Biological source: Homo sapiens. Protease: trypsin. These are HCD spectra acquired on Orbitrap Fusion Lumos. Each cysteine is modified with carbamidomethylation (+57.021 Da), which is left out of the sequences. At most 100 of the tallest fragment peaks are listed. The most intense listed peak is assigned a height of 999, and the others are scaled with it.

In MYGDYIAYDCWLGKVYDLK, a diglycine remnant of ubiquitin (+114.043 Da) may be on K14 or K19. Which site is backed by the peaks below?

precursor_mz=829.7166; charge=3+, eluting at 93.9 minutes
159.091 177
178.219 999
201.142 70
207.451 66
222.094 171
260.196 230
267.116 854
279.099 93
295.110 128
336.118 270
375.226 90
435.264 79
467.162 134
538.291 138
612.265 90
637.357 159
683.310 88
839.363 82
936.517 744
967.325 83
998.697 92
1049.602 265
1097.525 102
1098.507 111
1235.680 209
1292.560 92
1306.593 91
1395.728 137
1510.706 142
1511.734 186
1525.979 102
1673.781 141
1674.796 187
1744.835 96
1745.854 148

The modification is on K14: MYGDYIAYDCWLGK(gg)VYDLK. Checked against y2 at 260.196, y4 at 538.291 and y5 at 637.357: K14 fits, no fit for K19.

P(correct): 99%
Peaks accounted for:
260.196 y2
375.226 y3
538.291 y4
637.357 y5
936.517 y7
1049.602 y8
1235.680 y9
1395.728 y10
1673.781 y12
1744.835 y13
295.110 b2
467.162 b4
267.116 a2
279.099 int(DY)
336.118 int(YGD)
159.091 imm. W
1674.796 y12 13C